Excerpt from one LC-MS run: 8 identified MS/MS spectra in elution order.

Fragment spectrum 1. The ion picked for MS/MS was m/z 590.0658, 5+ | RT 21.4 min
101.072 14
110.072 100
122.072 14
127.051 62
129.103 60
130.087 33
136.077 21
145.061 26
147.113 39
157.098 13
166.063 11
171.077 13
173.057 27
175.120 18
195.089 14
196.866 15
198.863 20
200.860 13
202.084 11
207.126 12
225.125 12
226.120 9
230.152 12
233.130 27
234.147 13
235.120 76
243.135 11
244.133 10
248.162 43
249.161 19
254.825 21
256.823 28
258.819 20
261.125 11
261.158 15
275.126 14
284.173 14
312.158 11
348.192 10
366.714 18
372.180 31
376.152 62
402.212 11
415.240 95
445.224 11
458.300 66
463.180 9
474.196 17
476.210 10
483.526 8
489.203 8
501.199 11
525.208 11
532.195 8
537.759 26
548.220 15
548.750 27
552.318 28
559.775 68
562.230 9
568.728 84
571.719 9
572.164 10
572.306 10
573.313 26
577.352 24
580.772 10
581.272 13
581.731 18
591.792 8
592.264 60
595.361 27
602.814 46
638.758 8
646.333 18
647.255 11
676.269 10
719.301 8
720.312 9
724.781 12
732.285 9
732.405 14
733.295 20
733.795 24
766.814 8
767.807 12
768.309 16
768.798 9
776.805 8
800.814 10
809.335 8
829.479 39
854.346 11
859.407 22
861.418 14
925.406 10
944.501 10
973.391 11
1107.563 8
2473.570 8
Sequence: GDNSSNHHHHNNNSTSPYDPHHPITK selected as M+2 - 98%
Modifications: none
Theoretical neutral mass: 2943.2781 Da
Bonds covered: 15 of 25
Neutral mass: 2945.293 Da (M+2 peak)
Residues whose order the peaks leave open: G1-D2, N3-H10, P23-I24
Fragment annotation:
110.072 → Imm-H
415.240 → y7^2
458.300 → y4
376.152 → internal-PYD
129.103 → y1-18
602.814 → y10^2
248.162 → y2
147.113 → y1
829.479 → y7
130.087 → y1-17
372.180 → internal-PHH
173.057 → b2
595.361 → y5
145.061 → a2
733.795 → b13^2 iso1
577.352 → y5-18
136.077 → Imm-Y
733.295 → b13^2
646.333 → y11^2
366.714 → y6^2
768.309 → b14-18^2 iso1
767.807 → b14-18^2
724.781 → b13-17^2
230.152 → y2-18
402.212 → y10^3
944.501 → y8
676.269 → b12^2
562.230 → b10^2
776.805 → b14^2
489.203 → b13^3
1107.563 → y9

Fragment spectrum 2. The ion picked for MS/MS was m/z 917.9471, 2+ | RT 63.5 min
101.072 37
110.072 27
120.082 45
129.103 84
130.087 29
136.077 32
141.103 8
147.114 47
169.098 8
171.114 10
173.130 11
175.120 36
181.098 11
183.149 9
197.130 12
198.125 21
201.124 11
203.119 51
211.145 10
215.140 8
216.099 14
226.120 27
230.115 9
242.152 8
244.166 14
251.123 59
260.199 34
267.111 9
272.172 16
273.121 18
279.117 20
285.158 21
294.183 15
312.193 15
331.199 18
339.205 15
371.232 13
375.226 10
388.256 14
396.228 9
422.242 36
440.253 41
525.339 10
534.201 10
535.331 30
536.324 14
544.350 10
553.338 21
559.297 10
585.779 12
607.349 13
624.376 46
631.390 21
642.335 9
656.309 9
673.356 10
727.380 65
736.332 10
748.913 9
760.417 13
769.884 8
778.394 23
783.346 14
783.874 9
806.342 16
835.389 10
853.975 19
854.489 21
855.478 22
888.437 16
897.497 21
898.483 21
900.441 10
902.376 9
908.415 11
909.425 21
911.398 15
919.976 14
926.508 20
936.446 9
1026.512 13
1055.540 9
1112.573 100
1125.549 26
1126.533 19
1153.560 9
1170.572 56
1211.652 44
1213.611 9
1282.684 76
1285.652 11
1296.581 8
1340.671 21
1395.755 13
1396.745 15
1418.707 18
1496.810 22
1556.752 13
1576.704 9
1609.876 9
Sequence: FMTNGLGSEHESGVQIK selected as M+1 - 98%
Modifications: none
Theoretical neutral mass: 1832.8727 Da
Bonds covered: 12 of 16
Neutral mass: 1833.880 Da (M+1 peak)
Residues whose order the peaks leave open: F1-M2, T3-N4, G7-S8, G13-V14
Fragment annotation:
129.103 → y1-18
251.123 → a2
1170.572 → y11
147.114 → y1
120.082 → Imm-F
101.072 → Imm-Q
260.199 → y2
130.087 → y1-17
110.072 → Imm-H
778.394 → y15^2
285.158 → internal-NGL
631.390 → y6
1340.671 → y13
897.497 → y8
279.117 → b2
273.121 → internal-TNG
388.256 → y3
371.232 → y3-17
1026.512 → y9
760.417 → y7
544.350 → y5
835.389 → b16-18^2
534.201 → b5-17
642.335 → y12^2
1153.560 → y11-17
769.884 → y15-17^2

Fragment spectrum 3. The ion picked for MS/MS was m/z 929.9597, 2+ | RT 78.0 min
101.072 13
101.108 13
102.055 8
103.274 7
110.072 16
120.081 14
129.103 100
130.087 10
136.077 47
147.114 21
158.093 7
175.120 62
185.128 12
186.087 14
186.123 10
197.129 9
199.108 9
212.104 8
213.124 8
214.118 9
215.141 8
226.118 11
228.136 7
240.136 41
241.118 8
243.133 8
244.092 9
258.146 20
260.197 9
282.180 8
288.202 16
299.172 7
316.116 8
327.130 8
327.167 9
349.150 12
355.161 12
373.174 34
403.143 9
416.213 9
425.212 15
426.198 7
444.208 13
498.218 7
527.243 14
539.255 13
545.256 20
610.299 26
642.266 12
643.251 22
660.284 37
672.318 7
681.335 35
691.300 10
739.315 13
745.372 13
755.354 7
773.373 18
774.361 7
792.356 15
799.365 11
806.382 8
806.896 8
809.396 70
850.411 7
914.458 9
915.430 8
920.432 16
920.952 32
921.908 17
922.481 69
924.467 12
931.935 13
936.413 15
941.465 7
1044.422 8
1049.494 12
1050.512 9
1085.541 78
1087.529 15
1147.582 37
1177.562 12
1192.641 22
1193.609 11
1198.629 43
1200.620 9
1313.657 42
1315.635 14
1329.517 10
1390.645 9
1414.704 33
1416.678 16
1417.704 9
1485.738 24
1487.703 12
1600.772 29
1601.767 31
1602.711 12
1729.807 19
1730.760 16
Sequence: KEDATDLYIQAANSYR selected as M+1 - 99%
Modifications: none
Theoretical neutral mass: 1856.8905 Da
Bonds covered: 14 of 15
Neutral mass: 1857.905 Da (M+1 peak)
Residues whose order the peaks leave open: S14-Y15
Fragment annotation:
1085.541 → y9
809.396 → y7
922.481 → y8
175.120 → y1
136.077 → Imm-Y
1198.629 → y10
1313.657 → y11
240.136 → b2-18
660.284 → b6
681.335 → y6
373.174 → b3
1414.704 → y12
920.952 → precursor-17^2
1601.767 → y14 iso1
1600.772 → y14
610.299 → y5
1485.738 → y13
643.251 → b6-17
258.146 → b2
545.256 → b5
1729.807 → y15
773.373 → b7
1416.678 → b13-17
792.356 → y7-17
425.212 → y3
186.087 → internal-AN
527.243 → b5-18
539.255 → y4
444.208 → b4
101.072 → Imm-Q
101.108 → a1
745.372 → a7
355.161 → b3-18
1177.562 → b10
642.266 → b6-18
416.213 → a4
102.055 → Imm-E
316.116 → internal-EDA
241.118 → b2-17
158.093 → y1-17
755.354 → b7-18
426.198 → b4-18

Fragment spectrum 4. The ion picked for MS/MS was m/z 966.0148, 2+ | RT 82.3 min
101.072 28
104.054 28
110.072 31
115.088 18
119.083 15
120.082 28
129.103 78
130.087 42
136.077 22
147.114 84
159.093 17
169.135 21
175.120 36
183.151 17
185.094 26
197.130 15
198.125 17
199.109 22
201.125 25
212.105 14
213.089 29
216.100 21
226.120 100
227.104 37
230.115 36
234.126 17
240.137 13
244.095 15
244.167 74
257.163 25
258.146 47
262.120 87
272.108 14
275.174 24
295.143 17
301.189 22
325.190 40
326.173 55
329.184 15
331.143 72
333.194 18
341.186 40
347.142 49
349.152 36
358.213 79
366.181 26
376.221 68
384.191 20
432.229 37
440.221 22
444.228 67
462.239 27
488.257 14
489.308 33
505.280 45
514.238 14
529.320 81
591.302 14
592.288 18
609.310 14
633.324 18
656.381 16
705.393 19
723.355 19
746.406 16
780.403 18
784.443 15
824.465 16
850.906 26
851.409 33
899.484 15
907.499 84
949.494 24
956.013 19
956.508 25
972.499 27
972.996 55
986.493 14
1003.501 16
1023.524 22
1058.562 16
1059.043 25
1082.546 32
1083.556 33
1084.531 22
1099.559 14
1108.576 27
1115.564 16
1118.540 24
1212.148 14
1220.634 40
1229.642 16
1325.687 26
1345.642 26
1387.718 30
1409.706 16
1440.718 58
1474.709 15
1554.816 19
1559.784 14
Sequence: DPILQTRPEQFDITQK selected as M+2 - 98%
Modifications: none
Theoretical neutral mass: 1928.0003 Da
Bonds covered: 9 of 15
Neutral mass: 1930.015 Da (M+2 peak)
Residues whose order the peaks leave open: L4-R7, P8-F11
Fragment annotation:
147.114 → y1
907.499 → y15^2
358.213 → y3-18
129.103 → y1-18
376.221 → y3
1440.718 → b12
326.173 → b3
258.146 → y2-17
130.087 → y1-17
489.308 → y4
213.089 → b2
101.072 → Imm-Q
120.082 → Imm-F
1325.687 → b11
185.094 → a2
956.508 → precursor-17^2
257.163 → y2-18
275.174 → y2
956.013 → precursor-18^2
824.465 → b7

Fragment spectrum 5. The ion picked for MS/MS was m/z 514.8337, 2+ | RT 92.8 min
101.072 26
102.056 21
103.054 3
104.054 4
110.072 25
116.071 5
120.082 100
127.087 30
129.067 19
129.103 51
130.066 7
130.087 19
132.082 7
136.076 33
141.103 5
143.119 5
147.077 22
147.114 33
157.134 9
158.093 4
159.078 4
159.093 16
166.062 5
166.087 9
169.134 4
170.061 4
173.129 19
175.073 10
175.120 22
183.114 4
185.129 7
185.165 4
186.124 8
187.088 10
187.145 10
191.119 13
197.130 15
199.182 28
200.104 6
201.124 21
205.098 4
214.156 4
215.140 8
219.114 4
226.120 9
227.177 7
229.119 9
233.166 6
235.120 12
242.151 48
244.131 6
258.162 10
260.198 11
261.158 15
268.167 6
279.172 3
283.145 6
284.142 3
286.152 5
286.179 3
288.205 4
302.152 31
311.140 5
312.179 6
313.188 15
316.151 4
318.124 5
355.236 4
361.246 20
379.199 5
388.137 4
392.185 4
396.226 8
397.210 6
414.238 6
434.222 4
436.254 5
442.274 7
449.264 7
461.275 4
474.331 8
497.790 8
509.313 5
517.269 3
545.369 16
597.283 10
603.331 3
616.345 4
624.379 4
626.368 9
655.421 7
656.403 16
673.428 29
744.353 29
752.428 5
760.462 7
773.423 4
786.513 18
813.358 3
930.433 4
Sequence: GALIQAITLK selected as M+1 - 99%
Modifications: none
Theoretical neutral mass: 1026.6437 Da
Bonds covered: 8 of 9
Neutral mass: 1027.653 Da (M+1 peak)
Residues whose order the peaks leave open: G1-A2
Fragment annotation:
129.103 → y1-18
242.151 → b3
147.114 → y1
673.428 → y6
101.072 → a2
361.246 → y3
130.087 → y1-17
129.067 → b2
786.513 → y7
656.403 → y6-17
545.369 → y5
313.188 → internal-IQA
260.198 → y2
474.331 → y4
655.421 → y6-18
414.238 → internal-QAIT
268.167 → internal-AIT-18
355.236 → b4
214.156 → a3
286.179 → internal-AIT

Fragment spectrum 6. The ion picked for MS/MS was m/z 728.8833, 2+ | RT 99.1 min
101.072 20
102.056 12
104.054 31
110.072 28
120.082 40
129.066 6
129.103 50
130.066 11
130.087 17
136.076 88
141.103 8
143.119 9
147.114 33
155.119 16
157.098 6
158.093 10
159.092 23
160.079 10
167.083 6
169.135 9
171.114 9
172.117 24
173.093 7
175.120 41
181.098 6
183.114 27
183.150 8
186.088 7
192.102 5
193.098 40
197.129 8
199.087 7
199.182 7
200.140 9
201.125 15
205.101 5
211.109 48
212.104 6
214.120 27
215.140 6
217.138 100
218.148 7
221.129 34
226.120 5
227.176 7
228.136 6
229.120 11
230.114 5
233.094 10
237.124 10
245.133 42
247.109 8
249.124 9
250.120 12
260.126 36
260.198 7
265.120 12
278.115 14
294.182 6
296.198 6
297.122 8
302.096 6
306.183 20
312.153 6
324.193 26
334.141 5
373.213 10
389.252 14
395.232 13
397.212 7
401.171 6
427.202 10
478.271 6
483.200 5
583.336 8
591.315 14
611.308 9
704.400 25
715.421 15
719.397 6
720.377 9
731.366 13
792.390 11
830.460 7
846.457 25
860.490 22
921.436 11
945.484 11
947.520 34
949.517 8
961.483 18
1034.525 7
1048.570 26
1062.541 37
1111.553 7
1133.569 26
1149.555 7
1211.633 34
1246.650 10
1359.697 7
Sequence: MIYTSGVISDITR selected as M+1 - 99%
Modifications: none
Theoretical neutral mass: 1454.7439 Da
Bonds covered: 8 of 12
Neutral mass: 1455.752 Da (M+1 peak)
Residues whose order the peaks leave open: M1-I2, G6-V7, S9-D10, I11-T12
Fragment annotation:
217.138 → a2
136.076 → Imm-Y
245.133 → b2
175.120 → y1
1211.633 → y11
947.520 → y9
104.054 → Imm-M
1048.570 → y10
704.400 → y6
860.490 → y8
591.315 → y5
389.252 → y3
158.093 → y1-17

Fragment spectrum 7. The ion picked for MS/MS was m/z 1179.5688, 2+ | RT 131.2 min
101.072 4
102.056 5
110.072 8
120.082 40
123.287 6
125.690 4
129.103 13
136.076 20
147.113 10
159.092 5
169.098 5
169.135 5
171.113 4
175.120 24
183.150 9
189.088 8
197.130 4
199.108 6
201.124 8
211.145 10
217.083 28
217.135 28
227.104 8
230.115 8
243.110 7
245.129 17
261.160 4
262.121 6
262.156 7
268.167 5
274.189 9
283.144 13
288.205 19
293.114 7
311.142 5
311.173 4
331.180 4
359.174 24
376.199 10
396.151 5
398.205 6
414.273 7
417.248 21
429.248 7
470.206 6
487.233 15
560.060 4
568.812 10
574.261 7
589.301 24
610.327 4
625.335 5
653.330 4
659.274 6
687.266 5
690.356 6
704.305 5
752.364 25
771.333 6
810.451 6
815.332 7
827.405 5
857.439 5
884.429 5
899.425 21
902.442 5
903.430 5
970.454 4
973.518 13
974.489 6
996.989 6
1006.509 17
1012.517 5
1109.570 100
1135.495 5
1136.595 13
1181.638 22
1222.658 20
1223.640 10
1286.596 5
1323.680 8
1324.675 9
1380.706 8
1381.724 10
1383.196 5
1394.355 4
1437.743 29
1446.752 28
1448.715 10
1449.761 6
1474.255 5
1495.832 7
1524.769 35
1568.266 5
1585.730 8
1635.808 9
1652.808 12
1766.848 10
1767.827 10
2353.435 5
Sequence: SEEPFNQSGGTLPLFYGDEIR selected as M+2 - 98%
Modifications: none
Theoretical neutral mass: 2355.1019 Da
Bonds covered: 16 of 20
Neutral mass: 2357.123 Da (M+2 peak)
Residues whose order the peaks leave open: S1-E2, E3-F5, G17-D18
Fragment annotation:
1109.570 → y9
120.082 → Imm-F
1524.769 → y14
1437.743 → y13
217.083 → b2
217.135 → internal-PF-28
752.364 → y6
359.174 → internal-PFN
589.301 → y5
175.120 → y1
417.248 → y3
899.425 → y7
1222.658 → y10
136.076 → Imm-Y
288.205 → y2
245.129 → internal-PF
487.233 → internal-PFNQ
283.144 → internal-FY-28
1652.808 → y15
1766.848 → y16
211.145 → internal-LP
1767.827 → b16
1635.808 → y15-17
183.150 → internal-LP-28
1324.675 → y11 iso1
189.088 → a2
227.104 → internal-EP
1323.680 → y11
1380.706 → y12
243.110 → internal-NQ
815.332 → b7-17
574.261 → internal-PFNQS
262.121 → internal-FN
199.108 → internal-EP-28
996.989 → y18-18^2
687.266 → b6-17
311.142 → internal-FY
1012.517 → y8
704.305 → b6
102.056 → Imm-E
261.160 → internal-LF
101.072 → Imm-Q

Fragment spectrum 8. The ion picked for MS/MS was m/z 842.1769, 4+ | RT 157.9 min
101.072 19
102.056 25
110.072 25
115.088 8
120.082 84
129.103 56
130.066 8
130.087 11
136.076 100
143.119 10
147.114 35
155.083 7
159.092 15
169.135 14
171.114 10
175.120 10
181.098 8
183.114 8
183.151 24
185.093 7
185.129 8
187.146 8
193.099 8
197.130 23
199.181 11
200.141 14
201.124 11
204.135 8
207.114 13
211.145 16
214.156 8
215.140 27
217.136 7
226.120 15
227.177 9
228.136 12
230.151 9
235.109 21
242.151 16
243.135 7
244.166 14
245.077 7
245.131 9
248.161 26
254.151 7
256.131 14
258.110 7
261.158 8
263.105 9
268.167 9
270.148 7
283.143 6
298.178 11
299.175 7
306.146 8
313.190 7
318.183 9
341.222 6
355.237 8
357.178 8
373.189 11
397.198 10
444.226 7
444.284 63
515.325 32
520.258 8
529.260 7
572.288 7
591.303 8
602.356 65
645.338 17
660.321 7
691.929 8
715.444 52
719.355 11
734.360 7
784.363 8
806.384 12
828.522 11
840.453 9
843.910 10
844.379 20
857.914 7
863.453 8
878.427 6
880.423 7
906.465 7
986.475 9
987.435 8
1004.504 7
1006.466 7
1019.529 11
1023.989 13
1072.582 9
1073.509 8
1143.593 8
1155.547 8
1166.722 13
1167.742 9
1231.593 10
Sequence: FPQFAQSPTASSIYDKYDVFDEILSAPVTK selected as M+1 - 99%
Modifications: none
Theoretical neutral mass: 3363.6551 Da
Bonds covered: 17 of 29
Neutral mass: 3364.678 Da (M+1 peak)
Residues whose order the peaks leave open: F1-P2, P8-T9, A10-D18, D21-E22, P27-V28
Fragment annotation:
136.076 → Imm-Y
120.082 → Imm-F
602.356 → y6
444.284 → y4
129.103 → y1-18
715.444 → y7
147.114 → y1
515.325 → y5
215.140 → internal-EI-28
248.161 → y2
102.056 → Imm-E
197.130 → internal-PV
235.109 → internal-FD-28
101.072 → Imm-Q
226.120 → internal-PQ
256.131 → internal-SAP
169.135 → internal-PV-28
1023.989 → b18^2
806.384 → b7
719.355 → b6
130.087 → y1-17
373.189 → b3
828.522 → y8
199.181 → internal-IL-28
298.178 → internal-PVT
201.124 → internal-SI
1231.593 → b12-18
268.167 → internal-APV
986.475 → b9-18
230.151 → y2-18
245.131 → b2
263.105 → internal-FD
227.177 → internal-IL
1072.582 → y10
591.303 → b5
357.178 → internal-SPTA
183.114 → internal-SI-18
520.258 → b4
1073.509 → b19^2
270.148 → internal-PTA
572.288 → internal-PQFAQ
243.135 → internal-EI
217.136 → a2
185.093 → internal-SP
245.077 → internal-DE
444.226 → internal-PQFA
1004.504 → b9

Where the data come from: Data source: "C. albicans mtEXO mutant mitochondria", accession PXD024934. Sample source (organism): Candida albicans. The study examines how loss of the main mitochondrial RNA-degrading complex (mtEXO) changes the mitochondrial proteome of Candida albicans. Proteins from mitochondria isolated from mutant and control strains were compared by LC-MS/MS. Sample conditions: material: isolated mitochondria; extract: FASP trypsin digest. Proteins were cut into peptides with trypsin. For these measurements the instrument was LTQ Orbitrap Elite and fragmentation was done by HCD.